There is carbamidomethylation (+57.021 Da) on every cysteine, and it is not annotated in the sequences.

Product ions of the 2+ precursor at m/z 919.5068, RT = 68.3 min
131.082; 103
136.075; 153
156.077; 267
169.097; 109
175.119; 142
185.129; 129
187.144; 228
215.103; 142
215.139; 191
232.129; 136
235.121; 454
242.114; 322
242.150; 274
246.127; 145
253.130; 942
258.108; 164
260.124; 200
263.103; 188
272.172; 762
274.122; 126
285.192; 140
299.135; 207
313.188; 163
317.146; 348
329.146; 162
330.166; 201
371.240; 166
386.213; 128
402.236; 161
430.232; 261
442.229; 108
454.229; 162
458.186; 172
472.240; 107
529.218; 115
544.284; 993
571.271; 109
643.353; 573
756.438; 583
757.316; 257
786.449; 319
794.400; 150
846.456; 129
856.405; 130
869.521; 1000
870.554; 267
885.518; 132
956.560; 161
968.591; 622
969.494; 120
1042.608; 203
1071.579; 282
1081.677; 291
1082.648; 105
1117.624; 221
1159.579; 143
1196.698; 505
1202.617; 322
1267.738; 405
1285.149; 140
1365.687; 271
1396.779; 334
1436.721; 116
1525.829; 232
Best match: IAGAEEADLVLLVGTNPR
Conf.: 99%
Modifications: none; Elemental formula: C80H136N22O27; Protein match: NADH-ubiquinone oxidoreductase 75 kDa subunit, mitochondrial (PSYICH_LOCUS8781, A0A9P0D0V9); Precursor neutral mass: 1836.999 Da
Explained peaks: 175.119 y(1), 185.129 b(2), 242.150 b(3), 258.108 internal-GAE, 272.172 y(2), 285.192 a(4), 313.188 b(4), 329.146 internal-AGAE, 386.213 y(3), 442.229 b(5), 544.284 y(5), 571.271 b(6), 643.353 y(6), 756.438 y(7), 869.521 y(8), 968.591 y(9), 969.494 b(10), 1081.677 y(10), 1196.698 y(11), 1267.738 y(12), 1396.779 y(13), 1525.829 y(14)

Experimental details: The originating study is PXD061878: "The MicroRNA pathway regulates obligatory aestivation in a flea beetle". The sample was taken from Psylliodes chrysocephalus. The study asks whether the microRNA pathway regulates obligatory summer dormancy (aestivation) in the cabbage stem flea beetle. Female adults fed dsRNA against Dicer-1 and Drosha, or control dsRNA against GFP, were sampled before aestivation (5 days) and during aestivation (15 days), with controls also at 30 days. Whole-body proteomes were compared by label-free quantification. Experimental condition: material: whole body, adult females (pool of 4). For digestion, trypsin was used. MS2 spectra: HCD, acquired on Q Exactive.